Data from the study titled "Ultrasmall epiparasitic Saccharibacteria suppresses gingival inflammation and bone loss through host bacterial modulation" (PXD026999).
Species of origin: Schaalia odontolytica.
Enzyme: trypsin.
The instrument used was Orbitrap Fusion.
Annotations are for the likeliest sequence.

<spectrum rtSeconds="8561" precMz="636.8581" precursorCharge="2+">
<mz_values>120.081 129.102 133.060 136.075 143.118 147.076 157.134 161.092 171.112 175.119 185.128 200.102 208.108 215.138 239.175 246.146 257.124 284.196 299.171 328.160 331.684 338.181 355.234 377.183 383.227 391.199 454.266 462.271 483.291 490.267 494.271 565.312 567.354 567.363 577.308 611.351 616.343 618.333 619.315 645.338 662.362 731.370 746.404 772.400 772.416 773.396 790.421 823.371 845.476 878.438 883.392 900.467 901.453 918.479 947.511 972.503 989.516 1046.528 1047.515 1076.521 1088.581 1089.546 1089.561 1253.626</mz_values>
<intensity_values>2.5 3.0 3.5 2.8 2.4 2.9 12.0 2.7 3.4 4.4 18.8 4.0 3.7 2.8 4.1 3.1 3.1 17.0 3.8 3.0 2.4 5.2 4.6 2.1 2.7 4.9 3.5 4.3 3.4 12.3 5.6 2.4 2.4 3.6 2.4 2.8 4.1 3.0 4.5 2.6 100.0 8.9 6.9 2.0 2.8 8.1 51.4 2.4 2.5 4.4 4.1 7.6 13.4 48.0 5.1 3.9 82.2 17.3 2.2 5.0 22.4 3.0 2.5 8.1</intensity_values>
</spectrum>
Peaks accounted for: 175.12 [y1] | 338.18 [y2] | 494.27 [y4] | 565.31 [y5] | 662.36 [y6] | 331.68 [y6^2+] | 790.42 [y7] | 918.48 [y8] | 989.52 [y9] | 1088.58 [y10] | 185.13 [b2] | 284.20 [b3] | 355.23 [b4] | 483.29 [b5] | 611.35 [b6] | 645.34 [y6-17] | 773.40 [y7-17] | 901.45 [y8-17] | 157.13 [a2] | 143.12 [internal VA-28] | 171.11 [internal VA] | 200.10 [internal AQ] | 257.12 [internal QQ] | 299.17 [internal VAQ] | 328.16 [internal AQQ] | 391.20 [internal AGVY] | 136.08 [immonium Y]
Best hit: ALVAQQPAGVYR (confidence 0.99)
Molecular formula: C57H93N17O16
Calculated mass: 1271.6986 Da
Precursor mass error: +2.4 ppm
Intensity explained: 73%
Bonds covered: 9 of 11
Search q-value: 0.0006
Precursor neutral mass: 1271.702 Da
Peptide ends: one end was not made by the enzyme